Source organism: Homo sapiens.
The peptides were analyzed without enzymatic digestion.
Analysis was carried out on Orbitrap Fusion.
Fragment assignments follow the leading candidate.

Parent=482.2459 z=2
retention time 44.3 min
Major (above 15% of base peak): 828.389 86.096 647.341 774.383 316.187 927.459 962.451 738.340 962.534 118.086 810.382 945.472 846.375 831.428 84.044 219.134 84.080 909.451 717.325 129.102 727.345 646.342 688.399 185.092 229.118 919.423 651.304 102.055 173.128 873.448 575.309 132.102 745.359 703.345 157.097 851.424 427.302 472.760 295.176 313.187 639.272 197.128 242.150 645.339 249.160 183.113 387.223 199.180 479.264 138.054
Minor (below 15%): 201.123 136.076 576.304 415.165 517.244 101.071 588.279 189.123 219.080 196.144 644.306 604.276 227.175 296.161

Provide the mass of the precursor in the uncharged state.
The expression (m/z − 1.00728) × 2 evaluates to 962.477 Da.

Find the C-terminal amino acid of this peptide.
Valine [V].

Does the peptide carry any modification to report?
Yes; oxidation on M6.

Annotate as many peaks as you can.
828.389 is b8-18; 86.096 is imm(L/I); 118.086 is y1; 84.044 is imm(Q-17); 219.134 is y2; 727.345 is b7-18; 651.304 is y6; 745.359 is b7; 295.176 is b3-18; 313.187 is b3; 242.150 is b2; 479.264 is b5-18; 201.123 is y2-18; 101.071 is a1; 644.306 is b6; 296.161 is b3-17

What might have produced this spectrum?
QLAPSM[+15.9949]TTV 0.99

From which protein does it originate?
Trafficking protein particle complex subunit 11 (TRAPPC11, Q7Z392), residues 933 to 941.

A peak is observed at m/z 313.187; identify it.
The peak at m/z 313.187 comes from b3, that is, the first 3 residues (QLA), charge 1+.

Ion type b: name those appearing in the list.
b2, b3, b6 and b7.